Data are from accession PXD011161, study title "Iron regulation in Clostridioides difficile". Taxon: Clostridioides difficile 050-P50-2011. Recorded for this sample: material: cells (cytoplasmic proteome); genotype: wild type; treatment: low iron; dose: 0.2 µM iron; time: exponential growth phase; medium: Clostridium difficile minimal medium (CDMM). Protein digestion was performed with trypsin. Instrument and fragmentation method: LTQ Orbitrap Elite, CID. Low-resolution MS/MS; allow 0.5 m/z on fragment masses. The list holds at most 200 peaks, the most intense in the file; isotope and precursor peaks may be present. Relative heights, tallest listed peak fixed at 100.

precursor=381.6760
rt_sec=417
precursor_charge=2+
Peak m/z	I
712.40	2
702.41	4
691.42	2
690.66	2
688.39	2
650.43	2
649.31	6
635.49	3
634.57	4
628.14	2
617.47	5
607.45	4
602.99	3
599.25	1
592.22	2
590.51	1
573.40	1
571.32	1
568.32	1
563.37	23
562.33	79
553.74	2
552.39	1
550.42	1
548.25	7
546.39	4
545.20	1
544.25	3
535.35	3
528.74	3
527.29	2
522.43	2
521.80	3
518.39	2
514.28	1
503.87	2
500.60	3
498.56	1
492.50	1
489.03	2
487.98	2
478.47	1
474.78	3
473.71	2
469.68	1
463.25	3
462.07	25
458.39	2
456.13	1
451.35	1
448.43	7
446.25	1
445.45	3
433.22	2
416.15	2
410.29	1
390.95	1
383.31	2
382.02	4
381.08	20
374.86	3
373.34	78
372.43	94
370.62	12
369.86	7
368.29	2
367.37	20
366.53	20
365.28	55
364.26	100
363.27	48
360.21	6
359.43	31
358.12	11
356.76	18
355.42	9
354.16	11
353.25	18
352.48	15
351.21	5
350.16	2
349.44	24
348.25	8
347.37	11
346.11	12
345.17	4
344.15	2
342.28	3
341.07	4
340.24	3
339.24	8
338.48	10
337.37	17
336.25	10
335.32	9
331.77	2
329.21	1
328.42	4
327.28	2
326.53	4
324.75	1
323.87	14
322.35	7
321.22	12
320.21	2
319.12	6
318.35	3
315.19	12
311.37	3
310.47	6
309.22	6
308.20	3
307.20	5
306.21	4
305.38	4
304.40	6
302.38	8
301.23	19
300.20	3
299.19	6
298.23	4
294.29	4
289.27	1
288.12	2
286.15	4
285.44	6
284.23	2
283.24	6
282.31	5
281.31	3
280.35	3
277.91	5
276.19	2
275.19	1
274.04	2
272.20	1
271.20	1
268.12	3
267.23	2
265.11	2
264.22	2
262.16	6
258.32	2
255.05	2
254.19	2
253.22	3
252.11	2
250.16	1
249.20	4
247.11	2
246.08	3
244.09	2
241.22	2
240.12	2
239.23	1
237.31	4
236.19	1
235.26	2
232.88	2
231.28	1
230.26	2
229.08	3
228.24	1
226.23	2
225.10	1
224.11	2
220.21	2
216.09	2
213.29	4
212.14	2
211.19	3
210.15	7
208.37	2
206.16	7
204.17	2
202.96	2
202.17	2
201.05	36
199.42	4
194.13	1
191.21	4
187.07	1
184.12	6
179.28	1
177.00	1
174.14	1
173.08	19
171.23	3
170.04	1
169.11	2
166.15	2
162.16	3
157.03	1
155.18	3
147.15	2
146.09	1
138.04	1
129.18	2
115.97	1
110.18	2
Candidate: AENM[+15.9949]PGK
Conf.: 0.90
Modifications: oxidation on M4
Precursor mass error: -0.4 ppm
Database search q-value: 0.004
Protein: Small ribosomal subunit protein uS4 (rpsD, Q18CI6)
Species: Clostridioides difficile
Order not fixed by the main ion series: none
Fragment ions:
372.43 → parent-18^2
562.33 → y5
201.05 → b2
462.07 → b4
563.37 → y5 iso1
173.08 → a2
301.23 → y3
315.19 → b3
346.11 → y6^2
463.25 → b4 iso1
204.17 → y2
147.15 → y1